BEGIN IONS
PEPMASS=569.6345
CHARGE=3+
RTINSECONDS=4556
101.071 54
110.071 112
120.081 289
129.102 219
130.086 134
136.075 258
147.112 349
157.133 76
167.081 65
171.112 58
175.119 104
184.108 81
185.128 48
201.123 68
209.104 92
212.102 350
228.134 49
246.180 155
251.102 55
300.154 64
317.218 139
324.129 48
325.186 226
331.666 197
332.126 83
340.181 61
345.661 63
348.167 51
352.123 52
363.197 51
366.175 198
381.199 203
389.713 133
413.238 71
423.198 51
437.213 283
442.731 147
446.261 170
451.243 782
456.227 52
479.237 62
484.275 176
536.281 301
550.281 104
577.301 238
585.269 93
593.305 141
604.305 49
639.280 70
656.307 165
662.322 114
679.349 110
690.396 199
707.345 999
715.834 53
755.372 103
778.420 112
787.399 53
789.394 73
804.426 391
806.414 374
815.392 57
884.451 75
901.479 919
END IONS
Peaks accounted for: y1 +K at 147.11 | y2 +V at 246.18 | y3 +A at 317.22 | y4 +E at 446.26 | y5 +M at 577.30 | y7 +NL at 804.43 | y8 +P at 901.48 | y8^2 at 451.24 | b3 +LDH at 366.18 | b4 +A at 437.21 | b5 +V at 536.28 | b6 +G at 593.31 | b7 +N at 707.35 | b8 +V at 806.41 | y1-H2O at 129.10 | y1-NH3 at 130.09 | y7-NH3 at 787.40 | y8-NH3 at 884.45 | y8-NH3^2 at 442.73 | b3-H2O at 348.17 | b7-NH3^2 at 345.66 | b8-NH3 at 789.39 | a2 at 201.12 | a7 at 679.35 | a8 at 778.42 | internal AV at 171.11 | internal PN-CO at 184.11 | internal HA at 209.10 | internal PN at 212.10 | internal NL at 228.13 | internal EAV at 300.15 | internal DHA at 324.13 | internal PNL at 325.19 | internal MEA at 332.13 | internal DHAV at 423.20 | internal PNLM at 456.23 | internal PNLME at 585.27 | internal PNLMEA at 656.31 | H immonium at 110.07
Peptide: LDHAVGNVPNLMEAVK (near certain)
PTMs: none
Calculated mass: 1705.8821 Da
Precursor error: -0.3 ppm
Cleavages seen: 12 of 15
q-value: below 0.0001
Measured neutral mass: 1705.882 Da
Order taken from the database: L1-H3, N10-L11

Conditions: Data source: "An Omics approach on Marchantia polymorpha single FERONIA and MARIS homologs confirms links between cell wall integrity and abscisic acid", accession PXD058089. The analysed material came from Marchantia polymorpha. Sample conditions: run type: fraction series; material: thallus with rhizoids; pooled conditions: Tak-1, Tak-2, Mpfer-1, Mpmri-1; extract: strong cation exchange fractionation; fraction: SCX fraction 8. Enzyme: trypsin. Fragmentation: HCD; instrument: Q Exactive Plus.